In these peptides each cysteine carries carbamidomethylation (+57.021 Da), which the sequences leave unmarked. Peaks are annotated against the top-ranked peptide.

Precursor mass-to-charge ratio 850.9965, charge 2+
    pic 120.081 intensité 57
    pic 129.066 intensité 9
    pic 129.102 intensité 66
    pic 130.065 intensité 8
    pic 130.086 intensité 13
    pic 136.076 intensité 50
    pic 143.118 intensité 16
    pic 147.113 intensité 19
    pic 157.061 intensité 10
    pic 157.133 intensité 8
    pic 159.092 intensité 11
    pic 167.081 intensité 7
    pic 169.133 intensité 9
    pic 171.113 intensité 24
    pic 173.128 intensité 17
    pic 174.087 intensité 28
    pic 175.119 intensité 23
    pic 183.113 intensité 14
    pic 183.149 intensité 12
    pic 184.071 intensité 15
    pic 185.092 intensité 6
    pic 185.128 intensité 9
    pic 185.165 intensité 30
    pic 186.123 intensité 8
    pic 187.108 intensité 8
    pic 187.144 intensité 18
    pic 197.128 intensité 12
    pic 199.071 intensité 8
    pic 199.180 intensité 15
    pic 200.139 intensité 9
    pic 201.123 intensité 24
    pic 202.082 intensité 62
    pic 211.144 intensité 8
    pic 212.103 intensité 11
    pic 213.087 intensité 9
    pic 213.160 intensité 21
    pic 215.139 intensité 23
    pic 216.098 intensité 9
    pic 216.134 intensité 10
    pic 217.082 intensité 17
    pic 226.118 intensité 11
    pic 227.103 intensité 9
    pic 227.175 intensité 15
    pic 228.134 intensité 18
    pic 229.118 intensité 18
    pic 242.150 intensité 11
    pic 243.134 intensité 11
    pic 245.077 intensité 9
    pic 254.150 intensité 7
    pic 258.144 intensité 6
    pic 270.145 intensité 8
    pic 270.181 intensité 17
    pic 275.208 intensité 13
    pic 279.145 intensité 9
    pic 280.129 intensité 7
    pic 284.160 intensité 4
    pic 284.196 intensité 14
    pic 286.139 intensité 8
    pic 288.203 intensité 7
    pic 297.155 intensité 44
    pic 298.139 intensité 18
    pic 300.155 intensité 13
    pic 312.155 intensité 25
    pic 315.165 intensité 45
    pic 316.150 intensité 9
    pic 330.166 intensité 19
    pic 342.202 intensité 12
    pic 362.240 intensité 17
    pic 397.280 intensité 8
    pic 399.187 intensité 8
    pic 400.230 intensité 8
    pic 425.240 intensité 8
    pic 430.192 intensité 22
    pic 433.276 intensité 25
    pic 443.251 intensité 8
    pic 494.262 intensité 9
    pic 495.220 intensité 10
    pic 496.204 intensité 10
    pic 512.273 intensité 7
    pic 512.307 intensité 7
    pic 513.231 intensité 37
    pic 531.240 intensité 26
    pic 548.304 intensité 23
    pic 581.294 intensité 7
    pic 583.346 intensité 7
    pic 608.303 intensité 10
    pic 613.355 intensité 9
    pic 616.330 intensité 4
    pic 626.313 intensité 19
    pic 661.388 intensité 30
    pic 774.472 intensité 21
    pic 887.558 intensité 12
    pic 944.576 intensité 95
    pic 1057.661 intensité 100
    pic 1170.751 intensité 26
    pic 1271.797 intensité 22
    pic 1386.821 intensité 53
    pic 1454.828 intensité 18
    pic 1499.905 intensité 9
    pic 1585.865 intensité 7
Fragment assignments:
  147.113 y1 +K
  275.208 y2 +K
  362.240 y3 +S
  433.276 y4 +A
  548.304 y5 +D
  661.388 y6 +L
  774.472 y7 +I
  887.558 y8 +L
  944.576 y9 +G
  1057.661 y10 +I
  1170.751 y11 +I
  1271.797 y12 +T
  1386.821 y13 +D
  1499.905 y14 +I
  202.082 b2 +NS
  315.165 b3 +I
  430.192 b4 +D
  531.240 b5 +T
  129.102 y1-H2O
  130.086 y1-NH3
  184.071 b2-H2O
  297.155 b3-H2O
  298.139 b3-NH3
  513.231 b5-H2O
  626.313 b6-H2O
  174.087 a2
  143.118 IG-CO internal
  171.113 IG internal
  173.128 SI-CO internal
  183.113 SI-H2O internal
  187.144 TI-CO internal
  197.128 TI-H2O internal
  199.071 DT-H2O internal
  199.180 II-CO internal
  201.123 SI internal
  215.139 TI internal
  216.134 SK internal
  217.082 DT internal
  227.175 II internal
  229.118 ID internal
  284.196 IIG internal
  300.155 LDA internal
  312.155 IDT-H2O internal
  316.150 SID internal
  330.166 IDT internal
  342.202 ILD internal
  397.280 IIGL internal
  443.251 IDTI internal
Assignment: NSIDTIIGLILDASKK
Confidence: near certain
PTMs: none
Formula: C75H133N19O25
Calculated mass: 1699.9720 Da
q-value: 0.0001
Organism: Roseburia intestinalis

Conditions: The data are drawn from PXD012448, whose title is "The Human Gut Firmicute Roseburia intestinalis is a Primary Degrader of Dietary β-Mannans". Organism: Roseburia intestinalis L1-82. The sample: strain: L1-82; genome: PRJNA30005; medium: YCFA with 0.5% glucose; time: mid-exponential phase. The sample was digested using trypsin. Tandem mass spectra were obtained on Q Exactive by means of HCD fragmentation.